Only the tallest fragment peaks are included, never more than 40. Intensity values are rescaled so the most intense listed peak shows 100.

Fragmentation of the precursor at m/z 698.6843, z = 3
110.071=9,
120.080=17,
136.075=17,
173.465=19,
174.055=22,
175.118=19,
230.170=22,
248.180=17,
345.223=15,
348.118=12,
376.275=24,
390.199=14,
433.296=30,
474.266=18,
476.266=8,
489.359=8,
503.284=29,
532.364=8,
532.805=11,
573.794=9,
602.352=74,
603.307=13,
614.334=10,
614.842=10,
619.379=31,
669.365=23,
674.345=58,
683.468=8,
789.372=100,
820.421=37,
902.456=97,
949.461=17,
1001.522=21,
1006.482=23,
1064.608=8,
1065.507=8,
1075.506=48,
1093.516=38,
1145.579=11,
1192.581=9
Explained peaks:
y1	175.12
y3	345.22
y4	474.27
y5	603.31
y6	674.35
y7	789.37
y8	902.46
y9	1001.52
y11	1145.58
b1	390.20
b2	503.28
b3	602.35
b4	820.42
b5	949.46
b6	1006.48
b7	1093.52
b8	1192.58
b7-H2O	1075.51
internal W(+31.99)E	348.12
tag ion	230.17
Peptide call: (+229.16)-C(+57.02)LVW(+31.99)EGSVLDAEEGIR - fairly high
Molecular formula: C87[13C]4H145N22[15N]O31S
Precursor error: +0.4 ppm
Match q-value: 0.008
Measured neutral mass: 2093.031 Da
Order taken from the database: G14-I15

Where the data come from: Species: Thermochaetoides thermophila. The sample: strain: CGMCC 3.17990; material: mycelium; medium: CCM medium; time: 3 days growth; temperature: 30, 50 and 55 °C mixed in one TMT set; fraction: 9. Protein cleavage by trypsin. Instrument: Q Exactive Plus, HCD.